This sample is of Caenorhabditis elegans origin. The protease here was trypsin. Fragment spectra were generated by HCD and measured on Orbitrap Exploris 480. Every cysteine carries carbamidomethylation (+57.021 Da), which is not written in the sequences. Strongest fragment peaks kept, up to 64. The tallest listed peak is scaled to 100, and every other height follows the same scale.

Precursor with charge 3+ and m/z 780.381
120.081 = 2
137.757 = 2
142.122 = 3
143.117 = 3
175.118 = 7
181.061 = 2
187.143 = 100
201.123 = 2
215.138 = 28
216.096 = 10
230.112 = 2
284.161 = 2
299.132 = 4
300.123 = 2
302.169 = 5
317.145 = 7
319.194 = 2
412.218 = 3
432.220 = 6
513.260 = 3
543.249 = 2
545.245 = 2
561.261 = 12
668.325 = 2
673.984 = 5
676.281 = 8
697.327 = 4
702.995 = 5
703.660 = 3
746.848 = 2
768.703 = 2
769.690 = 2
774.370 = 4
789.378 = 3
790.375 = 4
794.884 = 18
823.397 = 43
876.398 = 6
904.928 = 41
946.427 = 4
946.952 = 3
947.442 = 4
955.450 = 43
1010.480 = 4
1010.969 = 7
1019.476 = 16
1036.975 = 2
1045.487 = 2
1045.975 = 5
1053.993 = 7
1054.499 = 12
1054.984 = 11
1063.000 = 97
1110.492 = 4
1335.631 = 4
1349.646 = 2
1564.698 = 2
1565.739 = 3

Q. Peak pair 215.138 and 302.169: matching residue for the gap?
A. The interval measures 87.031 and matches serine (S), residue mass 87.032.

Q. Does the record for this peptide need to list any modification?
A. Negative.

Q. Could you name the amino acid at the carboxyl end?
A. R, arginine.

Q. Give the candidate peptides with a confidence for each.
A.
- TLSQTYGPRPQSFSLDEAGER	confident

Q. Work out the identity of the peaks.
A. 120.081 is imm(F), 175.118 is y1, 187.143 is a2, 201.123 is internal LS, 215.138 is b2, 216.096 is internal SQ, 230.112 is internal QT, 284.161 is b3-H2O, 299.132 is internal SQT-H2O, 302.169 is b3, 317.145 is internal SQT, 412.218 is b4-H2O, 432.220 is y4, 513.260 is b5-H2O, 543.249 is y5-H2O, 561.261 is y5, 668.325 is y12(2+), 676.281 is y6, 774.370 is precursor-H2O(3+), 789.378 is y7, 794.884 is y14(2+), 823.397 is y15(2+), 876.398 is y8, 904.928 is y16(2+), 946.952 is y17-NH3(2+), 955.450 is y17(2+), 1010.480 is y18-H2O(2+), 1010.969 is y18-NH3(2+), 1019.476 is y18(2+), 1053.993 is y19-H2O(2+), 1054.499 is y19-NH3(2+), 1063.000 is y19(2+), 1110.492 is y10, 1335.631 is y12

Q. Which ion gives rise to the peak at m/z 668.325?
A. m/z 668.325 corresponds to y12(2+), i.e. the last 12 residues (PQSFSLDEAGER), charge 2+.

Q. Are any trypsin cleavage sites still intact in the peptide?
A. None were missed.

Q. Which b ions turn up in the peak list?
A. b2 and b3.

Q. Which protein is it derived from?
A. SWI/SNF Subunit INI1 DNA binding domain-containing protein (snfc-5, Q21831), residues 7 to 27.